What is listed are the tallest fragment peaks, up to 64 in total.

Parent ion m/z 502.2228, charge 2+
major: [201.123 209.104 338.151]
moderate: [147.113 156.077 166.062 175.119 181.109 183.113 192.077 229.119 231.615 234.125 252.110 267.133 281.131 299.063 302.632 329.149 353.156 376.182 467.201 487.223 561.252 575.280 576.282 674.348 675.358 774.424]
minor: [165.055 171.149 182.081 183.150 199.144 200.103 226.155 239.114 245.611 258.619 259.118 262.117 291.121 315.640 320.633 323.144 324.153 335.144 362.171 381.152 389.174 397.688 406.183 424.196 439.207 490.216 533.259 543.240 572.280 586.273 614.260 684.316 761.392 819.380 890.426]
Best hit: AHNTHNFY
Reliability: secure
Lower-ranked matches: none found
Formula: C45H58N14O13 | Monoisotopic mass: 1002.4308 Da | Mass error: +0.3 ppm | Backbone bonds with an ion: 6 of 7 | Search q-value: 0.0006 | Organism: Equus caballus | Neutral mass: 1002.431 Da | Order not fixed by the main ion series: A1-H2
Peak assignments: a2 181.109 | y1 182.081 | b2 209.104 | b5++ 281.131 | b3 323.144 | y2 329.149 | int. HNT-H2O 335.144 | b6++ 338.151 | int. HNT 353.156 | b4-H2O 406.183 | b4 424.196 | int. NTHN 467.201 | int. HNTH 490.216 | a5 533.259 | b5-H2O 543.240 | b5 561.252

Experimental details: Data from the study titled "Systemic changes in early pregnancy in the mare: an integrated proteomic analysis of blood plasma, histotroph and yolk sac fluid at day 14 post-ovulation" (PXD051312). The sample derives from Equus caballus. Peptides were produced with trypsin as the protease. Fragmentation was carried out by HCD.